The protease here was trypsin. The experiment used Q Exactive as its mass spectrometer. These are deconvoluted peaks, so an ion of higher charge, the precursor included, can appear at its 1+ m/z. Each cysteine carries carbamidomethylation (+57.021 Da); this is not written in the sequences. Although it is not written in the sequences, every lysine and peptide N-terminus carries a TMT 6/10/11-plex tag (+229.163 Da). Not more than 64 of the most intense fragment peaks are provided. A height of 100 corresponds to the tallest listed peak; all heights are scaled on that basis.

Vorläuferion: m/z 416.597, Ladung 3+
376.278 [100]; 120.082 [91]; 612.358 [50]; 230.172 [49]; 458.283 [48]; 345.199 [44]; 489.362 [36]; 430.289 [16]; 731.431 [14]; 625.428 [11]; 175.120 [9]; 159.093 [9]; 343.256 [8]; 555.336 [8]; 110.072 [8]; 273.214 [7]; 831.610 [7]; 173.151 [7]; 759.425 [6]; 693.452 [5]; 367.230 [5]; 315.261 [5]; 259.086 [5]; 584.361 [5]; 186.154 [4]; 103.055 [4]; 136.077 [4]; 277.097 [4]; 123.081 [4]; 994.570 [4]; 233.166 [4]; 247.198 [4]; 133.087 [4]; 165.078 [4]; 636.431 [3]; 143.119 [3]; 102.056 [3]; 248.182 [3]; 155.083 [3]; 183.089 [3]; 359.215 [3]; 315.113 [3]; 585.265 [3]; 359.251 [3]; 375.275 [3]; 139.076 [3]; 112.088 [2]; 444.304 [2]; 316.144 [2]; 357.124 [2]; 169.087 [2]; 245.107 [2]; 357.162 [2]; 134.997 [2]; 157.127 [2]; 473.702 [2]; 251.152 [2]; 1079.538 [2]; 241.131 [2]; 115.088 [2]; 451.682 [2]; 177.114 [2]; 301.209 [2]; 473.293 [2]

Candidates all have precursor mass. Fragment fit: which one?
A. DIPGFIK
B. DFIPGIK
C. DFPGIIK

Option A. Totals of matched b and y ions: 9 for A, 4 for B and 4 for C.

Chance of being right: 99%
Peak annotations:
* 376.278 = y1
* 489.362 = y2
* 636.431 = y3
* 693.452 = y4
* 345.199 = b1
* 458.283 = b2
* 555.336 = b3
* 612.358 = b4
* 759.425 = b5
* 359.251 = y1-NH3
* 430.289 = a2
* 584.361 = a4
* 731.431 = a5
* 155.083 = internal PG
* 120.082 = immonium F
* 230.172 = cleaved tag